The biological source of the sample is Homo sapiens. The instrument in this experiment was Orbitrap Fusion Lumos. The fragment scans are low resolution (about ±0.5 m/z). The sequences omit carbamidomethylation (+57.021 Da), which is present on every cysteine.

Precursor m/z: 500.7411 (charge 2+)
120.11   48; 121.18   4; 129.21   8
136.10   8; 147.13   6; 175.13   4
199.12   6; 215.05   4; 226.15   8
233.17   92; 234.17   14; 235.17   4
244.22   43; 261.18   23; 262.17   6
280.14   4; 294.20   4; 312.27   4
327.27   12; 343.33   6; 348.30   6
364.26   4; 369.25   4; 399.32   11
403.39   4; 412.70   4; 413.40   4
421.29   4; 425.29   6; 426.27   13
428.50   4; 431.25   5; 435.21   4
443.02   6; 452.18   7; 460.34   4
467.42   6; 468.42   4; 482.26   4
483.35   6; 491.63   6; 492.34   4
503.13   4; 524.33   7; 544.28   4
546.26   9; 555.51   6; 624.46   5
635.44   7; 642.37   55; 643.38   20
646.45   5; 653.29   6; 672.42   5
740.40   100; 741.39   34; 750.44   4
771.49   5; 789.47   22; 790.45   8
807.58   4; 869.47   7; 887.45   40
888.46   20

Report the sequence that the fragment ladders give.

Precursor at m/z 500.7411 and 2+, hence neutral mass 999.468 Da.

y ions, from the C-terminus, starting at water plus a proton (19.018):
y1 147.13: +128.11 = K/Q
y2 244.22: +97.09 = P
y ion 425.29: +181.07 = a gap of unknown composition
y ion 524.33: +99.04 = V
y ion 653.29: +128.96 = E
y ion 740.40: +87.11 = S
y ion 887.45: +147.05 = F
Mass difference, last y ion to MH+: 113.02 = L/I

b series, read from the N-terminus, starting from a proton (1.007):
b2 261.18: +260.17 = perhaps E + M, or F + L/I, or L/I + M(+15.99), or P + Y (order unknown)
b3 348.30: +87.12 = S

From these steps alone: LFSEV{181.07}P(K/Q). Read L as L or I.

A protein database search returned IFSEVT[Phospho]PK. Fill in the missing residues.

Gap 181.07 -> T[Phospho] (181.014)
Whole peptide: calculated 999.468 Da, measured 999.468.

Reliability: 0.99
Labelled peaks: y6 740.40; a2 233.17; y6-98 642.37; F immonium 120.11; y2 244.22; y7 887.45; y6 isotope 741.39; b2 261.18; y7-98 789.47; y7 isotope 888.46; y6-98 isotope 643.38; y4-98 426.27; y3-98 327.27; y1-18 129.21; y7-98 isotope 790.45; y7-18 869.47; y4 524.33; b3 348.30; y1 147.13; y5-98 555.51; y5 653.29; y3 425.29